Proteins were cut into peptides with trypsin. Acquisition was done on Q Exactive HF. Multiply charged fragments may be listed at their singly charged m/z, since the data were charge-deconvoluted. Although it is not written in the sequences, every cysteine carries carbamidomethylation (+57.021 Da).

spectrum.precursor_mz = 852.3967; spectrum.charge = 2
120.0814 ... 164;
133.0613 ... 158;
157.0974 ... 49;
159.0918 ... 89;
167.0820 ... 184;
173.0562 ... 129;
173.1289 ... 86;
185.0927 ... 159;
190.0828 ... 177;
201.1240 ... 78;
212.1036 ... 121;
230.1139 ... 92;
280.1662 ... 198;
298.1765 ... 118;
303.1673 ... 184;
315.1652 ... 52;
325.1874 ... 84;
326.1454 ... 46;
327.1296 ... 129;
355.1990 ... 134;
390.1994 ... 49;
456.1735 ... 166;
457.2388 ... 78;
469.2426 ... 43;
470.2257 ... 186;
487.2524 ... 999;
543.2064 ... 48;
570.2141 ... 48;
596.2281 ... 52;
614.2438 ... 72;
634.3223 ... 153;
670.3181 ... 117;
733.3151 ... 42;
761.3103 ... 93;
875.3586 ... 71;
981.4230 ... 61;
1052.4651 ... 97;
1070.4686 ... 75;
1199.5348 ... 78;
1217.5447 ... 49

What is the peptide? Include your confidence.
AASINPNDESAFPSLGN
Match confidence: 0.99

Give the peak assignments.
120.0814 = imm F | 133.0613 = y1 | 157.0974 = PS-CO internal | 167.0820 = PS-H2O internal | 173.0562 = y2-NH3 | 173.1289 = SI-CO internal | 185.0927 = PS internal | 190.0828 = y2 | 201.1240 = SI internal | 212.1036 = b3-H2O | 230.1139 = b3 | 280.1662 = PSL-H2O internal | 298.1765 = PSL internal | 303.1673 = y3 | 315.1652 = SIN internal | 325.1874 = b4-H2O | 326.1454 = NPN internal | 327.1296 = PND internal | 355.1990 = PSLG internal | 390.1994 = y4 | 456.1735 = PNDE internal | 457.2388 = b5 | 469.2426 = y5-H2O | 470.2257 = y5-NH3 | 487.2524 = y5 | 543.2064 = PNDES internal | 614.2438 = PNDESA internal | 634.3223 = y6 | 981.4230 = b10-H2O | 1052.4651 = b11-H2O | 1070.4686 = b11 | 1199.5348 = b12-H2O | 1217.5447 = b12

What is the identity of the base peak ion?
The ion observed at m/z 487.2524 is y5. It represents the last 5 residues (PSLGN), charge 1+.

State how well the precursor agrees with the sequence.
From the calculated m/z, 852.3972, an error of -0.6 ppm follows.

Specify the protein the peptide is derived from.
Hyaluronan/mRNA-binding protein domain-containing protein (SMACR_05296, A0A8S8ZNC7), residues 304 to 320.